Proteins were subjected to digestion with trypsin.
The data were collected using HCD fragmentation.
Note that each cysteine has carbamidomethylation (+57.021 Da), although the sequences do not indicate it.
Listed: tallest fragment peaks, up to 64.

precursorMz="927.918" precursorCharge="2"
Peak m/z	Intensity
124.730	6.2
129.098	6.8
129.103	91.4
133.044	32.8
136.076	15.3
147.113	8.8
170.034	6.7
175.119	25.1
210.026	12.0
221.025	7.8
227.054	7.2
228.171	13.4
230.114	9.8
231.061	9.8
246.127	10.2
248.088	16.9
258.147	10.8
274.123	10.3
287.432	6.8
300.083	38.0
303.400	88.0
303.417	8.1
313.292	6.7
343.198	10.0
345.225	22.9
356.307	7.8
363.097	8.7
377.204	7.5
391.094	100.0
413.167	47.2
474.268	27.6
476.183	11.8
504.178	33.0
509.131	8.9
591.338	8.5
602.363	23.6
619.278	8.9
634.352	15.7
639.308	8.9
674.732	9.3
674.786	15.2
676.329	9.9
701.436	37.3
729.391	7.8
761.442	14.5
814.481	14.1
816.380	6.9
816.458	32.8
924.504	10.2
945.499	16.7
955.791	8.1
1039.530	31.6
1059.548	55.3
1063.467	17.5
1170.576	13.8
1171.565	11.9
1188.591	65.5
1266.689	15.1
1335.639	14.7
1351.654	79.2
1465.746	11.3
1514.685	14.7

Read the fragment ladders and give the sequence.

In neutral form, the 2+ precursor at m/z 927.918 has a mass of 1853.821 Da.

We read the y series from the C-terminus, starting from water plus a proton (19.018):
y1 175.119: +156.101 = R
y3 345.225: +170.106 = a gap that fits A + V, or G + L/I (order open)
y4 474.268: +129.043 = E
y5 602.363: +128.095 = K
y6 701.436: +99.073 = V
y7 816.458: +115.022 = D
y8 945.499: +129.041 = E
y9 1059.548: +114.049 = N
y10 1188.591: +129.043 = E
y11 1351.654: +163.063 = Y
Last y ion to MH+: 503.17 = a gap (residues unknown)

In the b series, reading runs from the N-terminus and begins at a proton (1.007):
b2 231.061: +230.054 = tentatively D + D
b3 391.094: +160.033 = C(+57.02)
b4 504.178: +113.084 = L/I

Together the steps give [gap 230.054]CLYENEDVKE[gap 170.106]R, with each open stretch written as its mass. I and L are not distinguished.

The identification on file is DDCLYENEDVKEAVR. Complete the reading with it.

- DD: calculated 230.054, observed 230.054
- AV: calculated 170.106, observed 170.106
Whole peptide: calculated 1853.810 Da, measured 1853.821.

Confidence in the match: 99%
Assigned peaks: 175.119 is y1, 345.225 is y3, 474.268 is y4, 602.363 is y5, 701.436 is y6, 816.458 is y7, 945.499 is y8, 1059.548 is y9, 1188.591 is y10, 1351.654 is y11, 676.329 is y11²⁺, 231.061 is b2, 391.094 is b3, 504.178 is b4, 1170.576 is y10-H2O, 1171.565 is y10-NH3, 363.097 is a3, 476.183 is a4, 228.171 is internal VK, 246.127 is internal CL-CO, 258.147 is internal KE, 274.123 is internal CL, 343.198 is internal DVK, 133.044 is Imm-C(cam), 136.076 is Imm-Y